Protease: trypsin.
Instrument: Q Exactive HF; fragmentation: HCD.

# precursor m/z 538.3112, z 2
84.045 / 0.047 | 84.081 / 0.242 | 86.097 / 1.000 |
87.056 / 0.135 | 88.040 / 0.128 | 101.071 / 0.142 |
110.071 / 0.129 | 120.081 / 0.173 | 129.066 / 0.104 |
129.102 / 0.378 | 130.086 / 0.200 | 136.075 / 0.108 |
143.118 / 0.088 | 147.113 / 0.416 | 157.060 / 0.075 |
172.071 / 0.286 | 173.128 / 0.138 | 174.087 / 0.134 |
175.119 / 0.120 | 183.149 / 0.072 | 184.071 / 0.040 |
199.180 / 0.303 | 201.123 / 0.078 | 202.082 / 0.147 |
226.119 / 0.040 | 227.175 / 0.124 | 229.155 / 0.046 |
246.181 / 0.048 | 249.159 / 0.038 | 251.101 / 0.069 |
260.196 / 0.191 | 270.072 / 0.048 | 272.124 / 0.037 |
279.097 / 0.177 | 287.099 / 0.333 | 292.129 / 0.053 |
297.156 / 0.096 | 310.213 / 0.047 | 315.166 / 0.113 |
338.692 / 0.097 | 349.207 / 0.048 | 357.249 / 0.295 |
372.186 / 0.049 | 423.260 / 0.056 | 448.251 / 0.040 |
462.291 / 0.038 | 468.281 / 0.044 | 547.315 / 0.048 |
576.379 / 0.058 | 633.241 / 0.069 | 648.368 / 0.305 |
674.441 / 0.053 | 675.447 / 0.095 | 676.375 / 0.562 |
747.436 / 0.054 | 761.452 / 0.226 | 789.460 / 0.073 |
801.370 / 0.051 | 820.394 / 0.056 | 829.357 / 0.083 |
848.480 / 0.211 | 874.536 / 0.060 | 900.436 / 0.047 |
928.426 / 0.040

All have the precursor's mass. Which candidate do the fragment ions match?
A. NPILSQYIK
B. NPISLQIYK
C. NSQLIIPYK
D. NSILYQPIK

NSILYQPIK, option D.

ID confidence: 99%
Peak identities: {"imm. L/I": 86.10, "y1": 147.11, "y1-H2O": 129.10, "y5": 648.37, "y3": 357.25, "imm. K-NH3": 84.08, "y6": 761.45, "y1-NH3": 130.09, "y2": 260.20, "b2": 202.08, "imm. Q": 101.07, "a1": 87.06, "a2": 174.09, "b3": 315.17, "imm. Y": 136.08, "b3-H2O": 297.16, "y7": 874.54, "imm. Q-NH3": 84.05, "y4-NH3": 468.28, "b2-H2O": 184.07}